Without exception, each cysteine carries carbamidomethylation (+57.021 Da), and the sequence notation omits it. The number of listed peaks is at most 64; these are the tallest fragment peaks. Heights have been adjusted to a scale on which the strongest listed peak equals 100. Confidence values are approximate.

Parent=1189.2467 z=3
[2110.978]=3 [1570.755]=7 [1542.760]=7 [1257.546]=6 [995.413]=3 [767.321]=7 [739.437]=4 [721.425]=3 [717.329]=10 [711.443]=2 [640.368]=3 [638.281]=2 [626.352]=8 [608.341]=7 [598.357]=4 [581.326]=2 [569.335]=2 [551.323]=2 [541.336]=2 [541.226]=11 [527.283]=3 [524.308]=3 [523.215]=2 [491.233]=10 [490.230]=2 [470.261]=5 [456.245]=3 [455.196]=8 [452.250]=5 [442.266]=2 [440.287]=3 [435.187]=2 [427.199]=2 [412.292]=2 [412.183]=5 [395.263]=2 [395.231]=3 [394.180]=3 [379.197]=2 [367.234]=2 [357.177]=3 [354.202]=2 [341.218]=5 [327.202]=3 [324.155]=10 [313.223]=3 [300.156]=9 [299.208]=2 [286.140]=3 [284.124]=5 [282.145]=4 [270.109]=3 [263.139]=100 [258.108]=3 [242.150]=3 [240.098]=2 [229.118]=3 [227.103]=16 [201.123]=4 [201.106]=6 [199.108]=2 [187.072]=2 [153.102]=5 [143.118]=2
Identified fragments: 263.139 y2+ +PF | 394.180 y3+ +M | 491.233 y4+ +P | 717.329 y6+ +PE | 1257.546 y11+ | 229.118 b2+ +EV | 300.156 b3+ +A | 470.261 b5+ +LG | 569.335 b6+ +V | 626.352 b7+ +G | 739.437 b8+ +I | 282.145 b3-H2O+ | 395.231 b4-H2O+ | 452.250 b5-H2O+ | 551.323 b6-H2O+ | 608.341 b7-H2O+ | 721.425 b8-H2O+ | 201.123 a2+ | 442.266 a5+ | 541.336 a6+ | 598.357 a7+ | 711.443 a8+ | 187.072 internal-AD | 199.108 internal-EP-CO | 227.103 internal-EP | 240.098 internal-EQ-H2O | 242.150 internal-ALG | 258.108 internal-EQ | 270.109 internal-PGD | 284.124 internal-PGE | 324.155 internal-PEP | 327.202 internal-LGVG | 341.218 internal-VALG | 367.234 internal-VGIP | 412.183 internal-PGEQ | 455.196 internal-PEPM | 541.226 internal-PGEQE | 638.281 internal-PGEQEP
Leading candidate: EVALGVGIPGDSIVTLADRGECVPGEQEPEPMPF (90%)
Modifications: only the fixed ones; Calculated monoisotopic mass: 3564.7116 Da; Precursor error: +1.9 ppm; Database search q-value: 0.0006; From protein: Protein AMBP (AMBP, A0A5F5PEG5); Position in protein: 167-200; Protein's organism: Equus caballus; Neutral mass: 3564.718 Da; Order taken from the database: E1-V2, L4-G5, P9-V23, P24-E28, P29-E30, P33-F34

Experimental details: Biological source: Equus caballus. Conditions of this sample: material: synovial fluid; health: osteoarthritis; extract: ProteoMiner low-abundance protein enrichment, on-bead tryptic digest. Digestion of the proteins employed trypsin. MS/MS acquired on Q Exactive.